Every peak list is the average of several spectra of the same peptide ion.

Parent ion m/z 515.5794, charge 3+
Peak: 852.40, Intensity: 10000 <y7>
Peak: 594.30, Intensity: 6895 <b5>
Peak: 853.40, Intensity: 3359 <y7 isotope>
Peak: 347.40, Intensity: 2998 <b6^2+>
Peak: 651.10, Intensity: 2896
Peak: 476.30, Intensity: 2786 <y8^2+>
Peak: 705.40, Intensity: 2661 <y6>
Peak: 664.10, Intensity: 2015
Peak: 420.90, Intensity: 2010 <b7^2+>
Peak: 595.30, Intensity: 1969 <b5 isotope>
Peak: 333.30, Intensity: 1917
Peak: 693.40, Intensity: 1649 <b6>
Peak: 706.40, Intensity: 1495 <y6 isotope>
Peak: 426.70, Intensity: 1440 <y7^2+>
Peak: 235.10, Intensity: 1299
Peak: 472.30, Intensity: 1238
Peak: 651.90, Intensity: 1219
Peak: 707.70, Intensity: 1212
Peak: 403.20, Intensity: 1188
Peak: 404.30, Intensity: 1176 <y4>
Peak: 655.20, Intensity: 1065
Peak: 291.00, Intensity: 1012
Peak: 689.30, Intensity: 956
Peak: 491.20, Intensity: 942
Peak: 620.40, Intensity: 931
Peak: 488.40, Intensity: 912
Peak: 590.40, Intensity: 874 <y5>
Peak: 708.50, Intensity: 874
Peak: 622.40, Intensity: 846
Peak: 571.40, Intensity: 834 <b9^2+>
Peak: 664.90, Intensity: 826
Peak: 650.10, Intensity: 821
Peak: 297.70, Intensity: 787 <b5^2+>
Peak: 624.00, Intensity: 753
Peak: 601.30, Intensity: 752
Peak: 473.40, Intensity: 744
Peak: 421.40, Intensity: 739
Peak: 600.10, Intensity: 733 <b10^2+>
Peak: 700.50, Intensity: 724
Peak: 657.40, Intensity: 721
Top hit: HIPM[+15.9949]VVM[+15.9949]DWGEAK (high, 99%)
Mods: oxidation on M4 and oxidation on M7; Chemical formula: C68H105N17O20S2; From protein: HTH-type transcriptional repressor PurR (purR, P0ACP7); Protein's organism: Escherichia coli

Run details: Sample species: Escherichia coli. The spectra were recorded with CID fragmentation. Fragment tolerance: 0.5 m/z.